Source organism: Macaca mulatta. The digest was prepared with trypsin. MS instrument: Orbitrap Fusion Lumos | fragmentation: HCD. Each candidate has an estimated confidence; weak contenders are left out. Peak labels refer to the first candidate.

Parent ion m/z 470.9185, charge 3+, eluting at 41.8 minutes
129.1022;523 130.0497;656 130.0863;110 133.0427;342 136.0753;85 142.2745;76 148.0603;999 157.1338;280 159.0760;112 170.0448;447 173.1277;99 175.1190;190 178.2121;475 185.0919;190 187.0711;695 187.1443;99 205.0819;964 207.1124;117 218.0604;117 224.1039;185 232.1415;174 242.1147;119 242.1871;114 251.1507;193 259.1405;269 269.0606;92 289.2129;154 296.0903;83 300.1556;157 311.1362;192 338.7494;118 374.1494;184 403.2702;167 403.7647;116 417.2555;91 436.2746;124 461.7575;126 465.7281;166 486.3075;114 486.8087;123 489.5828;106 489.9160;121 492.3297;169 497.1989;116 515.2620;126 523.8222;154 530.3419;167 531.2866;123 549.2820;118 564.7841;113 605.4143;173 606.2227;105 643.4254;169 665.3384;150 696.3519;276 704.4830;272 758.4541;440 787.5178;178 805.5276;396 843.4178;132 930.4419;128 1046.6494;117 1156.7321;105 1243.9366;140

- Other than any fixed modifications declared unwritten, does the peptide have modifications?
  Yes, it carries carbamidomethylation on C11.

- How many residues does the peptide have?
  13 amino acid residues.

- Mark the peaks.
  y(1)+ +E = 148.06; y(2)+ +G = 205.08; y(6)+ = 606.22; b(2)+ +LK = 242.19; b(4)+ +HL = 492.33; b(5)+ +I = 605.41; b(6)+ +V = 704.48; b(7)+ +T = 805.53; b(7)++ = 403.27; b(10)+ +PSG = 1046.65; b(10)++ = 523.82; y(1)-H2O+ = 130.05; y(2)-H2O+ = 187.07; b(7)-H2O+ = 787.52; b(9)-H2O++ = 486.31; internal PSG-H2O = 224.10; internal PSG = 242.11; immonium C(cam) = 133.04; b(9)-H2O++ isotope = 486.81

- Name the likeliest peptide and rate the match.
  LKHLIVTPSGC(cam)GE
Probability correct: 99%